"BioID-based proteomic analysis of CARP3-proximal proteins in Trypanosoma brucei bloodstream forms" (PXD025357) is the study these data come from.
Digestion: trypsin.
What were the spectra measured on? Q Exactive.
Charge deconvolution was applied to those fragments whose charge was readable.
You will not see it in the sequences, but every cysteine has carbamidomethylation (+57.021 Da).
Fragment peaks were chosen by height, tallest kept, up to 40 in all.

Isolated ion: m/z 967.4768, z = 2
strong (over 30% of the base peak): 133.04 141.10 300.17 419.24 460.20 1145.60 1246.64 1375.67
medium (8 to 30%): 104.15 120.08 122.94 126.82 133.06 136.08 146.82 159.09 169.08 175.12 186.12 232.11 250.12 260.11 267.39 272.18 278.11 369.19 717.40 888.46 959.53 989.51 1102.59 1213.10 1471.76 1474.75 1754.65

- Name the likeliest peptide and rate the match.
  LWCVETGEELANIMLR - confident, 99%

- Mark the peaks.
  m/z 460.20: b3+
m/z 1375.67: y12+
m/z 1246.64: y11+
m/z 300.17: b2+
m/z 1145.60: y10+
m/z 133.04: imm(C(cam))
m/z 419.24: y3+
m/z 272.18: a2+
m/z 959.53: y8+
m/z 232.11: int. CV-CO
m/z 260.11: int. CV
m/z 717.40: y6+
m/z 1474.75: y13+
m/z 175.12: y1+
m/z 159.09: imm(W)

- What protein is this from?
  Eukaryotic translation initiation factor 3 subunit I (Tb11.01.1370, Q383W8), residues 79 to 94.

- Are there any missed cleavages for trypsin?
  There are none.

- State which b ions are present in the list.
  b2 and b3.

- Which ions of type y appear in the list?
  y1, y3, y6, y8, y10, y11, y12 and y13.